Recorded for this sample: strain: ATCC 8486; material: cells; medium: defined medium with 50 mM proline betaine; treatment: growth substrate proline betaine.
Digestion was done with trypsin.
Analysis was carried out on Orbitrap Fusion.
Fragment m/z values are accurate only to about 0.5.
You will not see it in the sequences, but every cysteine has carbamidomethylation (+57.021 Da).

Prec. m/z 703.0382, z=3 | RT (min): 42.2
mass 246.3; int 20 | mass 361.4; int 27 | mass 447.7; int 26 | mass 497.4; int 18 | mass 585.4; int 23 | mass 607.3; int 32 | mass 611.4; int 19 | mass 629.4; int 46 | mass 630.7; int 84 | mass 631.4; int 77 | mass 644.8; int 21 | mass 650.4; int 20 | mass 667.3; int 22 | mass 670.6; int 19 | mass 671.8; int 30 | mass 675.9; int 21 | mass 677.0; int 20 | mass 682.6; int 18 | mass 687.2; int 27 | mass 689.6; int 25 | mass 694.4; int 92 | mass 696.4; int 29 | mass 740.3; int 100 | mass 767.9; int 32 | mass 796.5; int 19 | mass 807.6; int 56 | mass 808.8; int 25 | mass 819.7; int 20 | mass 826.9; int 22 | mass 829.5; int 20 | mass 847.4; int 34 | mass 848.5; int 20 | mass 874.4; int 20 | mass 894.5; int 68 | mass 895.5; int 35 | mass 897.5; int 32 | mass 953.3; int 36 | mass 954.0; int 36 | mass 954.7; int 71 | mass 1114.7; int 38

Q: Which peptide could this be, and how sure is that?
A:
  SISDLISMPGLVSLDFADVK	very strong

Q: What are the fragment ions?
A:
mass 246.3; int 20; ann y2+ | mass 361.4; int 27; ann y3+ | mass 447.7; int 26; ann y8++ | mass 497.4; int 18; ann y9++ | mass 585.4; int 23; ann unknown | mass 607.3; int 32; ann b12++ | mass 611.4; int 19; ann b6-H2O+ | mass 629.4; int 46; ann b6+ | mass 630.7; int 84; ann y12++ | mass 631.4; int 77; ann unknown | mass 644.8; int 21; ann unknown | mass 650.4; int 20; ann unknown | mass 667.3; int 22; ann unknown | mass 670.6; int 19; ann unknown | mass 671.8; int 30; ann unknown | mass 675.9; int 21; ann unknown | mass 677.0; int 20; ann unknown | mass 682.6; int 18; ann unknown | mass 687.2; int 27; ann unknown | mass 689.6; int 25; ann unknown | mass 694.4; int 92; ann y6+ | mass 696.4; int 29; ann y13++ | mass 740.3; int 100; ann y14++ | mass 767.9; int 32; ann unknown | mass 796.5; int 19; ann y15++ | mass 807.6; int 56; ann y7+ | mass 808.8; int 25; ann y7+ iso1 | mass 819.7; int 20; ann unknown | mass 826.9; int 22; ann unknown | mass 829.5; int 20; ann b8-H2O+ or b16-H2O++ | mass 847.4; int 34; ann b8+ | mass 848.5; int 20; ann b8+ iso1 | mass 874.4; int 20; ann b17++ | mass 894.5; int 68; ann y8+ | mass 895.5; int 35; ann y8+ iso1 | mass 897.5; int 32; ann unknown | mass 953.3; int 36; ann unknown | mass 954.0; int 36; ann y18++ | mass 954.7; int 71; ann unknown | mass 1114.7; int 38; ann b11+

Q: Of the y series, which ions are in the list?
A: y2, y3, y6, y7, y8, y9, y12, y13, y14, y15 and y18.

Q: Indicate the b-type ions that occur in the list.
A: b6, b8, b11, b12 and b17.

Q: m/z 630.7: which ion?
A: The peak at m/z 630.7 is the ion y12++, which here means the last 12 residues (PGLVSLDFADVK), charge 2+.

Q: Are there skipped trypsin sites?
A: No.